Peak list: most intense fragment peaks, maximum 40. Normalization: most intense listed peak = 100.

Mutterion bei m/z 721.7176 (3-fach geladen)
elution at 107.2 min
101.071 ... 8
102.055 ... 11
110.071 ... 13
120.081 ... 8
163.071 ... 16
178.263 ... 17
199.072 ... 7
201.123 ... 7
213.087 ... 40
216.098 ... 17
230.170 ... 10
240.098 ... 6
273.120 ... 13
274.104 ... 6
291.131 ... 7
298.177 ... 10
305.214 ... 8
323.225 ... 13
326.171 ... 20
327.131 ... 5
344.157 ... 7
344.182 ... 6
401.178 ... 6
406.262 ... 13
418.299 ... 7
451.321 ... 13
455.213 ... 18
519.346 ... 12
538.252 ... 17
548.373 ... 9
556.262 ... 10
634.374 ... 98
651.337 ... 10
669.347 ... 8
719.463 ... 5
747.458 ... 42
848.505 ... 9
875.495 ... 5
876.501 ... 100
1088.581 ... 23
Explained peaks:
y2	163.071
y3	291.131
b1	406.262
b2	519.346
b3	634.374
b4	747.458
b5	876.501
b7	1088.581
y3-H2O	273.120
y3-NH3	274.104
y4-H2O	401.178
a4	719.463
a5	848.505
internal-LS	201.123
internal-PD	213.087
internal-SQ	216.098
internal-PDI	326.171
internal-SQQ	344.157
internal-IET	344.182
internal-DIEP	455.213
internal-PDIET	556.262
internal-PDIETL	669.347
imm. Q	101.071
imm. E	102.055
tag ion	305.214
First choice: [TMTpro]-TIDIEPDIETLLSQQSG (0.99)
Modified residues: a TMTpro tag on the N-terminus
Elemental formula: C87[13C]7H156N20[15N]2O35
Theoretical neutral mass: 2162.1279 Da
Precursor error: +1.4 ppm
Explained intensity: 77%
Backbone bonds with an ion: 8 of 16
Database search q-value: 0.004
From protein: Glutathione peroxidase 1 (Gpx1, P11352)
Protein positions: 183-199
Taxon: Mus musculus
Measured neutral mass: 2162.131 Da
Specificity: one end was not made by the enzyme
Residues whose order the peaks leave open: P6-D7, I8-Q14, S16-G17

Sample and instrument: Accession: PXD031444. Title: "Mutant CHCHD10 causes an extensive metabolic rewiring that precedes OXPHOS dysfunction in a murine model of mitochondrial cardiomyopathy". The sample originates from Mus musculus. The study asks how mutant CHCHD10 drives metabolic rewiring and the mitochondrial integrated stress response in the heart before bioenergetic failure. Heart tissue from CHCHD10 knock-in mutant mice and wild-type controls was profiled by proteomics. Peptides were generated by digestion with trypsin. Data were collected with HCD fragmentation on Orbitrap Fusion Lumos.